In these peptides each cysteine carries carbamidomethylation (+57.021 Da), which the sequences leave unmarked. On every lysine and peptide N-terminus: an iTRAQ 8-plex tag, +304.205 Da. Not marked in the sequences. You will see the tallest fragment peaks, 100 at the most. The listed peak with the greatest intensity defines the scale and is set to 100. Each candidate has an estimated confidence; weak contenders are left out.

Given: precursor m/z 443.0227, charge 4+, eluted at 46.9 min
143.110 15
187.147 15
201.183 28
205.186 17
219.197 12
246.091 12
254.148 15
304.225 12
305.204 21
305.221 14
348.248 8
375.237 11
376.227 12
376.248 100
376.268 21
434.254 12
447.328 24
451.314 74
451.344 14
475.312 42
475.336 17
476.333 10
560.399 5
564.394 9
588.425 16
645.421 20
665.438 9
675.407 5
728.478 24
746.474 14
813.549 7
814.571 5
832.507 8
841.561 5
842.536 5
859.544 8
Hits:
  AVLGTIMNTIK (0.99)
Elemental formula: C65[13C]14H141N19[15N]2O21S | Precursor error: -7.1 ppm | Bond coverage: 8 of 10 | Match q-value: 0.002 | Protein match: peptidylprolyl isomerase (FKBP15, A0ABI7XIA3) | Species: Felis catus | Neutral mass: 1768.062 Da | Order not fixed by the main ion series: L3-G4, M7-N8
Marked peaks: 348.248 [a1], 376.248 [b1], 447.328 [a2], 451.314 [y1], 475.312 [b2], 560.399 [a3], 564.394 [y2], 645.421 [b4], 665.438 [y3], 746.474 [b5], 841.561 [b6-H2O], 859.544 [b6]

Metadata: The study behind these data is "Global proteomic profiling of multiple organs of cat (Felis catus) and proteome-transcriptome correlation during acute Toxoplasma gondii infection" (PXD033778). The sample material stems from Felis catus. Protease used: trypsin. The peptides were measured on TripleTOF 5600.